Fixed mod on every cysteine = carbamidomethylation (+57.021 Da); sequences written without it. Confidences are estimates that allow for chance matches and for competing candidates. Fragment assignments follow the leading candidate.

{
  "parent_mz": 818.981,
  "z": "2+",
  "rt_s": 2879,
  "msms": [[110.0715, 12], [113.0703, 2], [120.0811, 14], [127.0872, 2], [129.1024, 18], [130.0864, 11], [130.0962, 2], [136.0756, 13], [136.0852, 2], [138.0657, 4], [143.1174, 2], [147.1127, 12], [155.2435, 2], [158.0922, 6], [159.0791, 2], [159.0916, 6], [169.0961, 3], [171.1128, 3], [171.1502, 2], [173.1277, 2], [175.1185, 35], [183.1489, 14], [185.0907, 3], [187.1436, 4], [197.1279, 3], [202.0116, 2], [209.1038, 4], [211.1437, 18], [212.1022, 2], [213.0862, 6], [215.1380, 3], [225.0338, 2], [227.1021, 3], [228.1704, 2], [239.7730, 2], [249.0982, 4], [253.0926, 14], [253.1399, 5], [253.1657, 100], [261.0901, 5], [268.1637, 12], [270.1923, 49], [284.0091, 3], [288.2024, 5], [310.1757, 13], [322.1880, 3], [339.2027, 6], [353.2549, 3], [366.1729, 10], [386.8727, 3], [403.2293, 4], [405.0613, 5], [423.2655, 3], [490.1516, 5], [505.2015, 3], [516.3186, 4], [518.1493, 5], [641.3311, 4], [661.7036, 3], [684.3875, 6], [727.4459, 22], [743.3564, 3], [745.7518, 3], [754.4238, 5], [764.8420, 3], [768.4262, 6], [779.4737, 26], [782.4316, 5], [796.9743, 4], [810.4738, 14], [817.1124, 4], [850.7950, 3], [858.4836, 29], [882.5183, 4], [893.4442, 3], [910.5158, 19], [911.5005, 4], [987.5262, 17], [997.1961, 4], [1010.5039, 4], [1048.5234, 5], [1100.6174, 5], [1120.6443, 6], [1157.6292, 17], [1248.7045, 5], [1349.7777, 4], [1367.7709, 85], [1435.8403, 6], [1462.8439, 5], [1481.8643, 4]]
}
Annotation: y1+ at 175.1185 | y2+ at 288.2024 | y6+ at 727.4459 | y7+ at 858.4836 | y8+ at 987.5262 | y9+ at 1100.6174 | y10+ at 1157.6292 | y12+ at 1367.7709 | y12++ at 684.3875 | b2+ at 270.1923 | b7+ at 779.4737 | b8+ at 910.5158 | b10+ at 1120.6443 | b11+ at 1248.7045 | b13+ at 1462.8439 | y1-NH3+ at 158.0922 | b2-NH3+ at 253.1657 | a8+ at 882.5183 | parent-NH3++ at 810.4738 | int. LG-CO at 143.1174 | int. LG at 171.1128 | int. PL-CO at 183.1489 | int. TL-CO at 187.1436 | int. TL-H2O at 197.1279 | int. PL at 211.1437 | int. TL at 215.1380 | int. EM at 261.0901 | int. PLG at 268.1637 | int. PLQ at 339.2027 | int. PLGIEM at 641.3311
Likeliest peptide: LRPLGIEMPLQTLR [0.99]
Modified residues: none; Molecular formula: C73H129N21O19S; Calculated monoisotopic mass: 1635.9494 Da; Matched intensity: 64%; Bonds covered: 10 of 13; Observed mass: 1635.947 Da; Order not fixed by the main ion series: L1-R2, P3-L4, P9-L10

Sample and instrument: Organism(s): Homo sapiens. The method of fragmentation was HCD.